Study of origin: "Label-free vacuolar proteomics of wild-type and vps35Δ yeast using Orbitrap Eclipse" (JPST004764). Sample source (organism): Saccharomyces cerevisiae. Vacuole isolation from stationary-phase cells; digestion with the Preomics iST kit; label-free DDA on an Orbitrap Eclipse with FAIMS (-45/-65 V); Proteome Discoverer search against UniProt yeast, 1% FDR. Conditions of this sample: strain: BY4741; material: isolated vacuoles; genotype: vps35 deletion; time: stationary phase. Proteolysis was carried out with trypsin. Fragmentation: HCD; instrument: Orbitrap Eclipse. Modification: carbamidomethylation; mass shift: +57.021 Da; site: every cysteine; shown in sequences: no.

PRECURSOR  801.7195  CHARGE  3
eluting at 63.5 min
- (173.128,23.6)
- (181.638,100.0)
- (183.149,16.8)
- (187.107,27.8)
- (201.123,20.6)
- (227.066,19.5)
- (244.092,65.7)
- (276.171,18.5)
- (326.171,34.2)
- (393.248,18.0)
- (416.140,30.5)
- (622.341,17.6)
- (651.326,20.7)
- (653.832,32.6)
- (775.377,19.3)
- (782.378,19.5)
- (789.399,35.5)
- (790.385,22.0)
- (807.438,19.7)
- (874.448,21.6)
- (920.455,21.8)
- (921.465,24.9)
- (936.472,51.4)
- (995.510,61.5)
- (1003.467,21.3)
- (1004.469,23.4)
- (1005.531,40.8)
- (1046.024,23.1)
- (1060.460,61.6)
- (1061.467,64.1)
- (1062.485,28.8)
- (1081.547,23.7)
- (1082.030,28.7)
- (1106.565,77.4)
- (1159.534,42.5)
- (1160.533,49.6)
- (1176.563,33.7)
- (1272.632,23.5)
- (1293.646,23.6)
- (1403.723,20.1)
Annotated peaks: y3 at 393.248; y5 at 651.326; y5++ at 326.171; y6 at 782.378; y8 at 1060.460; y9 at 1159.534; y10 at 1272.632; b2 at 276.171; b7 at 775.377; b8 at 874.448; b9 at 1003.467; b9 M+1 at 1004.469; y8 M+1 at 1061.467; y9 M+1 at 1160.533
Best match: FKAPDESVEQLVDYMEEFVK, 99%
Modifications: none | Calculated mass: 2402.1352 Da | Precursor mass error: +0.6 ppm | Share of listed intensity explained: 33% | Backbone bonds with an ion: 10 of 19 | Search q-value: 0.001 | Protein's organism: Saccharomyces cerevisiae | Stretches of unproven order: F1-K2, A3-S7, D13-Y14, F18-K20